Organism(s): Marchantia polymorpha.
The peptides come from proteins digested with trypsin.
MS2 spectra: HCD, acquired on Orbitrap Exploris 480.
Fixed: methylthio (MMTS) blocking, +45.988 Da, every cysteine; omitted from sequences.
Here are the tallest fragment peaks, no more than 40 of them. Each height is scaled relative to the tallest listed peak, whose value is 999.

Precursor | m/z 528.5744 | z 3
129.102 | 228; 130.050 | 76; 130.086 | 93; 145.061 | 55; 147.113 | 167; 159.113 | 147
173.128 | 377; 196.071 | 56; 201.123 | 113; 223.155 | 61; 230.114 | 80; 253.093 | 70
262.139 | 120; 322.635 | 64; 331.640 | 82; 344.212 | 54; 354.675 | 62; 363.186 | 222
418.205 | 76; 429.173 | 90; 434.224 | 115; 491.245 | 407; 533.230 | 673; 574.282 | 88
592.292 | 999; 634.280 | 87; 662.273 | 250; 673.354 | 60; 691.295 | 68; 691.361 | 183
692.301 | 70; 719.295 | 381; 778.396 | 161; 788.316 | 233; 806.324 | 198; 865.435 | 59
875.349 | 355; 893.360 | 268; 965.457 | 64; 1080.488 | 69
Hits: {"RSSSDEGSSVTGATDK": 0.99}
PTMs: none
Molecular formula: C60H102N20O30
Monoisotopic mass: 1582.7071 Da
Mass error: -3.6 ppm
Backbone bonds with an ion: 12 of 15
Taxon: Marchantia polymorpha
Measured neutral mass: 1582.701 Da
Identified fragments:
129.102 | 228 <y1-H2O>; 130.050 | 76 <?>; 130.086 | 93 <y1-NH3>; 145.061 | 55 <int GS>; 147.113 | 167 <y1>; 159.113 | 147 <?>
173.128 | 377 <int VT-CO>; 196.071 | 56 <?>; 201.123 | 113 <int VT>; 223.155 | 61 <?>; 230.114 | 80 <int TGA>; 253.093 | 70 <?>
262.139 | 120 <y2>; 322.635 | 64 <b6-H2O(2+)>; 331.640 | 82 <b6(2+)>; 344.212 | 54 <?>; 354.675 | 62 <?>; 363.186 | 222 <y3>
418.205 | 76 <b4>; 429.173 | 90 <?>; 434.224 | 115 <y4>; 491.245 | 407 <y5>; 533.230 | 673 <b5>; 574.282 | 88 <y6-H2O>
592.292 | 999 <y6>; 634.280 | 87 <a6>; 662.273 | 250 <b6>; 673.354 | 60 <y7-H2O>; 691.295 | 68 <a7>; 691.361 | 183 <y7>
692.301 | 70 <?>; 719.295 | 381 <b7>; 778.396 | 161 <y8>; 788.316 | 233 <b8-H2O>; 806.324 | 198 <b8>; 865.435 | 59 <?>
875.349 | 355 <b9-H2O>; 893.360 | 268 <b9>; 965.457 | 64 <?>; 1080.488 | 69 <?>